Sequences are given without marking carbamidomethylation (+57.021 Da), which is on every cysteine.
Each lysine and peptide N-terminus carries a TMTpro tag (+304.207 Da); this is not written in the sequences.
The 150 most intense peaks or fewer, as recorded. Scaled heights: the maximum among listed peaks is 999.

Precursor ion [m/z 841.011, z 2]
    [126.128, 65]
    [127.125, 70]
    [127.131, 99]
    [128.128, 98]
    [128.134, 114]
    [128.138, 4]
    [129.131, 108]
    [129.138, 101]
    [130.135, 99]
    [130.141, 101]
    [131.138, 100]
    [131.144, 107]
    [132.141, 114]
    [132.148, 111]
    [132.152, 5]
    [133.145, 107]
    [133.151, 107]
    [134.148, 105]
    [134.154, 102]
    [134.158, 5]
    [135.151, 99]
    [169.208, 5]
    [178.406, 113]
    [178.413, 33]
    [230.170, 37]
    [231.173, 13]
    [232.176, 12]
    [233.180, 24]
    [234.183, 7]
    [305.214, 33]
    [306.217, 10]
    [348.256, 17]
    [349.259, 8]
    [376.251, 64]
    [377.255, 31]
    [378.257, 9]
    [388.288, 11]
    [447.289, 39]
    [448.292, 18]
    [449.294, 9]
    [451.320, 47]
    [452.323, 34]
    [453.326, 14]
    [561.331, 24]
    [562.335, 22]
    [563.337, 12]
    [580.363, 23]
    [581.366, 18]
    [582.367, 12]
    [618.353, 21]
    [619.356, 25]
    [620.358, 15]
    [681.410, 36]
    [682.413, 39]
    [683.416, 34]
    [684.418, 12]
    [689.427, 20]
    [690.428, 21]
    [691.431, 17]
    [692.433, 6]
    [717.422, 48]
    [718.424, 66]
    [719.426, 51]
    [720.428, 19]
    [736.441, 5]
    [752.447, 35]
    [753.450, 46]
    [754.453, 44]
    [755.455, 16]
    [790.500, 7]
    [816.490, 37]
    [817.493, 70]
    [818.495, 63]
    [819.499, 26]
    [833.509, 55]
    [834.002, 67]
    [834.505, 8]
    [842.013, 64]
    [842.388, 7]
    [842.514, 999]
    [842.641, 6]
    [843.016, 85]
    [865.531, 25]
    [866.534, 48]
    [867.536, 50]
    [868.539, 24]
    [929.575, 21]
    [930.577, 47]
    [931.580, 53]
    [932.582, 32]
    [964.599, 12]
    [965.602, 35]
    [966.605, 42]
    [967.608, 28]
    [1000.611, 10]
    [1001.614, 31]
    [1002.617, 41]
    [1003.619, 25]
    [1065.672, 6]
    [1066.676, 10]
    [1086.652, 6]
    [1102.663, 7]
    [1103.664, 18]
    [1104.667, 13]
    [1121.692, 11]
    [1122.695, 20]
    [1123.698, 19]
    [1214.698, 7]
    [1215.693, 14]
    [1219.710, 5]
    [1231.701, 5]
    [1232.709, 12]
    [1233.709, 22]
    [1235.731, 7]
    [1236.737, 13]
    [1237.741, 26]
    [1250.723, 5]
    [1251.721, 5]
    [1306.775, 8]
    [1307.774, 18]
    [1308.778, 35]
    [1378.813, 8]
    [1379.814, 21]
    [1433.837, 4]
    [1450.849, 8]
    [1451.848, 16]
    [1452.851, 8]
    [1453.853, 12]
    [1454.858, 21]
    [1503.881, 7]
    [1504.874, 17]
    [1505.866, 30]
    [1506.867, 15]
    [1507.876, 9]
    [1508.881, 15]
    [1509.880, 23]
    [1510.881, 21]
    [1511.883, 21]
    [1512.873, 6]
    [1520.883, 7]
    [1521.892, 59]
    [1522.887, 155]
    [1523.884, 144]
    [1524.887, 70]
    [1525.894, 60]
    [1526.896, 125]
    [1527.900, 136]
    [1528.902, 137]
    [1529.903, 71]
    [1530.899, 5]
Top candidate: AANGVVLATEK
Assignment confidence: 0.99
Alternatives: none
Modifications: only the fixed ones
Formula: C62[13C]14H131N15[15N]4O22
Calculated mass: 1680.0067 Da
Explained intensity: 37%
Cleavages seen: 10 of 10
Ions assigned: {"126.128": "reporter", "127.125": "reporter", "127.131": "reporter", "128.128": "reporter", "128.134": "reporter", "128.138": "reporter", "129.131": "reporter", "129.138": "reporter", "130.135": "reporter", "130.141": "reporter", "131.138": "reporter", "131.144": "reporter", "132.141": "reporter", "132.148": "reporter", "132.152": "reporter", "133.145": "reporter", "133.151": "reporter", "134.148": "reporter", "134.154": "reporter", "134.158": "reporter", "135.151": "reporter", "305.214": "intact tag", "306.217": "intact tag M+1", "348.256": "a1", "349.259": "a1 M+1", "376.251": "b1", "377.255": "b1 M+1", "378.257": "b1 M+2", "447.289": "b2", "448.292": "b2 M+1", "449.294": "b2 M+2", "451.320": "y1", "561.331": "b3", "580.363": "y2", "581.366": "y2 M+1", "582.367": "y2 M+2", "618.353": "b4", "681.410": "y3", "689.427": "a5", "717.422": "b5", "752.447": "y4", "816.490": "b6", "865.531": "y5", "929.575": "b7", "964.599": "y6", "1000.611": "b8", "1103.664": "y8-NH3", "1104.667": "y8-NH3 M+1"}

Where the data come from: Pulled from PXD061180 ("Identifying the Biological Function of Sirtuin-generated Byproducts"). This one is from Homo sapiens. Sample details: strain: HCT116; material: cell lysate; extract: soluble fraction after 48-58 °C heat gradient; multiplexed treatments: water control, O-acetyl-ADP-ribose, ADP-ribose, nicotinamide, NAD, AMP (1 mM each). The enzyme used for digestion was trypsin. The instrument was Orbitrap Fusion Lumos, and the fragmentation method was HCD.